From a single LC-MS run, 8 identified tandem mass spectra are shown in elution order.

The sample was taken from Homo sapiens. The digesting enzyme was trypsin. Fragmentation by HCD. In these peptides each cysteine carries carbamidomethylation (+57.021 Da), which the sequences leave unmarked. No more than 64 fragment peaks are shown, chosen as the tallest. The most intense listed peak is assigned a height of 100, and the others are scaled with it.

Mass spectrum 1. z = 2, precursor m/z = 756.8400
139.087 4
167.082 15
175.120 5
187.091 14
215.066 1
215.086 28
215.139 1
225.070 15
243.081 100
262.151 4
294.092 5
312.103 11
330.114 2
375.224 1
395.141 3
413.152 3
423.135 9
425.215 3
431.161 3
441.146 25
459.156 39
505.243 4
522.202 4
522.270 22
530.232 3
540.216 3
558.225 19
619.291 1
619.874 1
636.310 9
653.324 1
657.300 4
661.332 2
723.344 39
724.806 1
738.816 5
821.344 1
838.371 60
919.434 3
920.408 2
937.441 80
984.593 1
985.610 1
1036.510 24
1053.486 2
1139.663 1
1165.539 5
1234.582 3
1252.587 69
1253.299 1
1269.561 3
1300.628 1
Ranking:
#1 [Acetyl]-MSSEVVDSNPYSR (confidence 99%)
Precursor mass error: +6.1 ppm; Bonds covered: 11 of 12; From protein: Ubiquitin-like modifier-activating enzyme 5 (UBA5, Q9GZZ9); Precursor neutral mass: 1511.665 Da
Interpreted peaks: y(1) = 175.12, b(2)-H2O = 243.08, y(2) = 262.15, b(3)-H2O = 330.11, y(3) = 425.22, b(4)-H2O = 459.16, y(4)-NH3 = 505.24, y(4) = 522.27, b(5)-H2O = 558.23, y(5)-NH3 = 619.29, y(5) = 636.31, b(6)-H2O = 657.30, y(6) = 723.34, y(7)-NH3 = 821.34, y(7) = 838.37, y(8)-H2O = 919.43, y(8)-NH3 = 920.41, y(8) = 937.44, y(9) = 1036.51, y(10) = 1165.54, y(11)-H2O = 1234.58, y(11) = 1252.59

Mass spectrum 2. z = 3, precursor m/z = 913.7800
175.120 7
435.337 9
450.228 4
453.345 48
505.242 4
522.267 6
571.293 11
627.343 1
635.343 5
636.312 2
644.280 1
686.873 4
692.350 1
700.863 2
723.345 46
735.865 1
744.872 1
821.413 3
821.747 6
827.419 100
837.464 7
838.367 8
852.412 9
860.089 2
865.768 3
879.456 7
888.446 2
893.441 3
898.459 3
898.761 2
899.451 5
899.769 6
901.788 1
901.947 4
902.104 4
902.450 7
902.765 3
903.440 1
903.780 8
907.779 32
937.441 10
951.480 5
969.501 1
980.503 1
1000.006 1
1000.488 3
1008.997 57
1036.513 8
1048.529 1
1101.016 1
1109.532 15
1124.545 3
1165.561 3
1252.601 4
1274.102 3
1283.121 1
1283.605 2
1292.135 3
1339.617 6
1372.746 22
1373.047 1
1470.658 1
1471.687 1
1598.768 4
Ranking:
#1 SGDGGGGRVRIEKMSSEVVDSNPYSR (confidence 99%)
Precursor mass error: +5.1 ppm; Bonds covered: 15 of 25; From protein: Ubiquitin-like modifier-activating enzyme 5 (UBA5, Q9GZZ9); Precursor neutral mass: 2738.318 Da
Interpreted peaks: y(1) = 175.12, b(10)++ = 450.23, y(4)-NH3 = 505.24, y(4) = 522.27, b(12)++ = 571.29, b(13)++ = 635.34, y(5) = 636.31, b(8) = 644.28, b(14)-NH3++ = 692.35, b(14)++ = 700.86, y(6) = 723.35, b(15)-NH3++ = 735.87, y(23)+++ = 827.42, y(7) = 838.37, b(17)++ = 852.41, b(18)-NH3++ = 893.44, b(10) = 899.45, b(18)++ = 901.95, b(18)++ M+1 = 902.45, p-H2O+++ = 907.78, y(8) = 937.44, b(19)++ = 951.48, b(20)-H2O++ = 1000.01, b(20)-NH3++ = 1000.49, b(20)++ = 1009.00, y(9) = 1036.51, y(18)++ = 1048.53, b(22)-NH3++ = 1101.02, b(22)++ = 1109.53, b(12)-NH3 = 1124.55, y(10) = 1165.56, y(11) = 1252.60, b(25)-H2O++ = 1274.10, b(25)++ = 1283.12, y(12) = 1339.62, y(13) = 1470.66, y(14) = 1598.77

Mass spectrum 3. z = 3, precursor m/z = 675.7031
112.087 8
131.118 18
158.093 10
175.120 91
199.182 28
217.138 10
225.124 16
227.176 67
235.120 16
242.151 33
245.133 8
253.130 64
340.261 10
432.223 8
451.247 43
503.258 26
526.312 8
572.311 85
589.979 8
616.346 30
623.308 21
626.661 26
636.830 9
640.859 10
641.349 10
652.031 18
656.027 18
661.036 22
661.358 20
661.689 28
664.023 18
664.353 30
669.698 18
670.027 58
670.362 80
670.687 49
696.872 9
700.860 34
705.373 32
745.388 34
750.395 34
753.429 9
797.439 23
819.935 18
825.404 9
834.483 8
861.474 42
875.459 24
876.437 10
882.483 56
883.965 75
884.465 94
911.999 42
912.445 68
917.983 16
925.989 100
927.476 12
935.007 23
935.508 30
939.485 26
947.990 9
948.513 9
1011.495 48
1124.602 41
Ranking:
#1 LQQRVQELERELAQER (confidence 99%)
Precursor mass error: +5.5 ppm; Bonds covered: 12 of 15; From protein: Ubiquitin-like modifier-activating enzyme 5 (UBA5, Q9GZZ9); Precursor neutral mass: 2024.087 Da
Interpreted peaks: imm. R-NH3 = 112.09, y(1)-NH3 = 158.09, y(1) = 175.12, b(2)-NH3 = 225.12, b(2) = 242.15, y(3) = 432.22, y(7)++ = 451.25, y(4) = 503.26, b(4) = 526.31, y(9)++ = 572.31, y(5) = 616.35, y(10)++ = 636.83, b(10)++ = 640.86, p-H2O+++ = 669.70, p-NH3+++ = 670.03, p-NH3+++ M+1 = 670.36, b(11)-NH3++ = 696.87, y(11)++ = 700.86, b(11)++ = 705.37, y(6) = 745.39, y(12)++ = 750.40, b(6) = 753.43, b(13)++ = 797.44, y(13)-NH3++ = 819.94, b(14)++ = 861.47, b(7) = 882.48, y(14)-NH3++ = 883.97, y(7)-NH3 = 884.47, b(15)++ = 925.99, y(15)-NH3++ = 947.99, b(9) = 1124.60

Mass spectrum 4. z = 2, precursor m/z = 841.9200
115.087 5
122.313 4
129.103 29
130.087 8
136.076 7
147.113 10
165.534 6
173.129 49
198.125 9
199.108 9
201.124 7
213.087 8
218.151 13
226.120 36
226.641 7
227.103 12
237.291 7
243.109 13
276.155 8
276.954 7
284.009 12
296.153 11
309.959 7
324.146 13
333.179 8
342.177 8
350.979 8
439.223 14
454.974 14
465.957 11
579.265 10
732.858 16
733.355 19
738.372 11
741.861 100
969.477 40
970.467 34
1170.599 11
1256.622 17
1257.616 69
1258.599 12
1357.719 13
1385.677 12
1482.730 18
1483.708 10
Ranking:
#1 TVPQSSLTMGQ[Deamidated]LYEK (confidence 98%)
Precursor mass error: +1.3 ppm; Bonds covered: 9 of 14; From protein: Gamma-aminobutyric acid receptor-associated protein-like 2 (GABARAPL2, P60520); Precursor neutral mass: 1681.825 Da
Interpreted peaks: y(1)-H2O = 129.10, y(1)-NH3 = 130.09, imm. Y = 136.08, y(1) = 147.11, a(2) = 173.13, internal PQ-CO = 198.13, b(2) = 201.12, internal PQ = 226.12, y(2) = 276.16, y(3) = 439.22, y(13)-H2O++ = 732.86, y(13)-NH3++ = 733.36, y(6) = 738.37, y(13)++ = 741.86, y(8) = 970.47, y(10) = 1170.60, y(11) = 1257.62, y(12) = 1385.68, y(13) = 1482.73

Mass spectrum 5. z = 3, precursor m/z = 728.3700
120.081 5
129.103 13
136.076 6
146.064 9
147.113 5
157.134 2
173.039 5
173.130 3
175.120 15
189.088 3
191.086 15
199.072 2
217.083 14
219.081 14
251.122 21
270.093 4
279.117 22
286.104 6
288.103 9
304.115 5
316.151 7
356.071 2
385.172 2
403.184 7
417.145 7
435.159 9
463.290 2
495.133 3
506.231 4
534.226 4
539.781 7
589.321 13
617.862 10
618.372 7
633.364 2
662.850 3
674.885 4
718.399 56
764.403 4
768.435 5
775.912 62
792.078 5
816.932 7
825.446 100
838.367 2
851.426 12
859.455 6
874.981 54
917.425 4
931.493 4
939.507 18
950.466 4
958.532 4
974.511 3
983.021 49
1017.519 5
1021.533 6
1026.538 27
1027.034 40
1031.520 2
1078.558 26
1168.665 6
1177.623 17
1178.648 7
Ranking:
#1 MSSEVVDSNPYSRLMALKR (confidence 99%)
Precursor mass error: +0.3 ppm; Bonds covered: 11 of 18; From protein: Ubiquitin-like modifier-activating enzyme 5 (UBA5, Q9GZZ9); Precursor neutral mass: 2182.088 Da
Interpreted peaks: imm. Y = 136.08, y(1) = 175.12, internal SE-CO = 189.09, a(2) = 191.09, internal SE-H2O = 199.07, internal SE = 217.08, b(2) = 219.08, internal SSE-H2O = 286.10, b(3)-H2O = 288.10, internal SSE = 304.12, internal SEV = 316.15, internal SSEV = 403.18, b(4)-H2O = 417.15, b(4) = 435.16, a(5) = 506.23, b(5) = 534.23, y(10)++ = 617.86, y(5) = 618.37, y(11)++ = 674.89, y(12)++ = 718.40, y(13)++ = 775.91, y(14)-NH3++ = 816.93, y(14)++ = 825.45, y(15)++ = 874.98, y(16)++ = 939.51, y(17)-NH3++ = 974.51, y(17)++ = 983.02, y(18)-H2O++ = 1017.52, y(18)++ = 1026.54, y(18)++ M+1 = 1027.03

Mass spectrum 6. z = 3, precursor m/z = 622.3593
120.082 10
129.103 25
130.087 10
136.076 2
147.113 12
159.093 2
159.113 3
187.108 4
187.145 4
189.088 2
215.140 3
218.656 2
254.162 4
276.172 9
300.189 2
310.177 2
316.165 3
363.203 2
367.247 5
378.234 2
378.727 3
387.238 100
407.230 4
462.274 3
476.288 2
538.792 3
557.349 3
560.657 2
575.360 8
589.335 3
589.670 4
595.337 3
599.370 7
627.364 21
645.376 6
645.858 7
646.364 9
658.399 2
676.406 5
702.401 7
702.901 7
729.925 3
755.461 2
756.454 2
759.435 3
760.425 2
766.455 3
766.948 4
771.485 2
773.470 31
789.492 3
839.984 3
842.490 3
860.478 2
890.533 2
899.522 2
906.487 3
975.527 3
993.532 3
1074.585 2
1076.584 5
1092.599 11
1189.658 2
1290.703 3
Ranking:
#1 VSFKITLTSDPRLPYK (confidence 99%)
Precursor mass error: +5.5 ppm; Bonds covered: 13 of 15; From protein: Ubiquitin-fold modifier 1 (UFM1, P61960); Precursor neutral mass: 1864.056 Da
Interpreted peaks: imm. F = 120.08, y(1)-H2O = 129.10, y(1)-NH3 = 130.09, imm. Y = 136.08, y(1) = 147.11, a(2) = 159.11, b(2) = 187.11, internal IT-CO = 187.15, internal TS = 189.09, internal IT = 215.14, internal PR = 254.16, internal FK = 276.17, y(2) = 310.18, b(3)-H2O = 316.17, internal SFK = 363.20, internal PRL = 367.25, y(6)-NH3++ = 378.73, y(6)++ = 387.24, y(3) = 407.23, b(4) = 462.27, internal SFKI = 476.29, y(9)++ = 538.79, b(5)-H2O = 557.35, b(5) = 575.36, y(15)+++ = 589.34, y(15)+++ M+1 = 589.67, b(11)++ = 595.34, internal PRLPY = 627.36, y(11)++ = 645.86, y(11)++ M+1 = 646.36, b(6)-H2O = 658.40, b(6) = 676.41, y(12)++ = 702.40, y(12)++ M+1 = 702.90, b(13)++ = 729.93, y(6)-NH3 = 756.45, y(13)++ = 766.46, b(7)-H2O = 771.49, y(6) = 773.47, b(7) = 789.49, y(14)++ = 839.98, b(8) = 890.53, y(8) = 975.53, b(10)-H2O = 1074.59, y(9) = 1076.58, b(10) = 1092.60, b(11) = 1189.66, y(11) = 1290.70

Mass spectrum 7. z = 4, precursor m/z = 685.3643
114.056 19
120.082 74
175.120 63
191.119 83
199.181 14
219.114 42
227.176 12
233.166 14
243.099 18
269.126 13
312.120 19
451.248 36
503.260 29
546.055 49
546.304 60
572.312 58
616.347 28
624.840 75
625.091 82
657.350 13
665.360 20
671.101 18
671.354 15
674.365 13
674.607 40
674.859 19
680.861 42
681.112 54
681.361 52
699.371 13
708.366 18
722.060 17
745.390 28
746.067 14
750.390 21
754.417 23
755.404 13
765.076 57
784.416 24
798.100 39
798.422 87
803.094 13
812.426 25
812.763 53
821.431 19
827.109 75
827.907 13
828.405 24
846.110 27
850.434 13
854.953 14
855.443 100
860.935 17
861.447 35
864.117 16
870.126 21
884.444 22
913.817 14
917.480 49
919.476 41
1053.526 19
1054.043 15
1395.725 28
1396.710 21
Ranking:
#1 [Acetyl]-AESVERLQQRVQELERELAQER (confidence 99%)
Precursor mass error: +6.3 ppm; Bonds covered: 11 of 21; From protein: Ubiquitin-like modifier-activating enzyme 5 (UBA5, Q9GZZ9); Precursor neutral mass: 2737.428 Da
Interpreted peaks: b(1) = 114.06, y(1) = 175.12, b(2) = 243.10, b(3)-H2O = 312.12, y(7)++ = 451.25, y(4) = 503.26, y(9)++ = 572.31, y(5) = 616.35, y(20)++++ = 624.84, y(20)++++ M+1 = 625.09, b(16)+++ = 665.36, p-H2O++++ = 680.86, p-NH3++++ = 681.11, p-NH3++++ M+1 = 681.36, b(17)+++ = 708.37, y(6) = 745.39, b(18)+++ = 746.07, y(12)++ = 750.39, b(13)++ = 798.42, b(20)+++ = 812.43, b(20)+++ M+1 = 812.76, b(14)++ = 854.95, b(21)+++ = 855.44, y(7)-NH3 = 884.44, b(15)++ = 919.48, b(17)-NH3++ = 1053.53

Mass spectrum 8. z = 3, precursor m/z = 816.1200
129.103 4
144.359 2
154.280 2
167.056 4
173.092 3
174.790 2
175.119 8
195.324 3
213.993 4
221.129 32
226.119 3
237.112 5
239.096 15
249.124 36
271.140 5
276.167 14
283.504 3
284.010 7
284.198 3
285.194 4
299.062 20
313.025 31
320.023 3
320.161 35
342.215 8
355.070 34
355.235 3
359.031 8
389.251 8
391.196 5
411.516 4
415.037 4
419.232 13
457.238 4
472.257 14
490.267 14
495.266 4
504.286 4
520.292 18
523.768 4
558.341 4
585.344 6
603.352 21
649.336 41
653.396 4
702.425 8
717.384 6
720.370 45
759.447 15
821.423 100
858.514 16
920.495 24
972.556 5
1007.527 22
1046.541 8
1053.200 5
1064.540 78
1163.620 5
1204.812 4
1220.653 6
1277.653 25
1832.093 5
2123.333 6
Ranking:
#1 [Acetyl]-IRTFAVAIVGVGGVGSVTAEMLTR (confidence 90%)
Precursor mass error: -1.3 ppm; Bonds covered: 14 of 23; From protein: Ubiquitin-like modifier-activating enzyme 5 (UBA5, Q9GZZ9); Precursor neutral mass: 2445.338 Da
Interpreted peaks: internal TA = 173.09, y(1) = 175.12, internal TF-CO = 221.13, internal TF = 249.12, internal GVGG = 271.14, y(2) = 276.17, internal VAI = 284.20, internal TFA = 320.16, internal AVAI = 355.24, y(3) = 389.25, internal TFAV = 419.23, y(9)-H2O++ = 495.27, y(4) = 520.29, y(10)-H2O++ = 523.77, y(5) = 649.34, y(15)++ = 717.38, y(6) = 720.37, y(7) = 821.42, y(8) = 920.50, y(9) = 1007.53, y(10)-H2O = 1046.54, y(10) = 1064.54, y(11) = 1163.62, y(12) = 1220.65, y(13) = 1277.65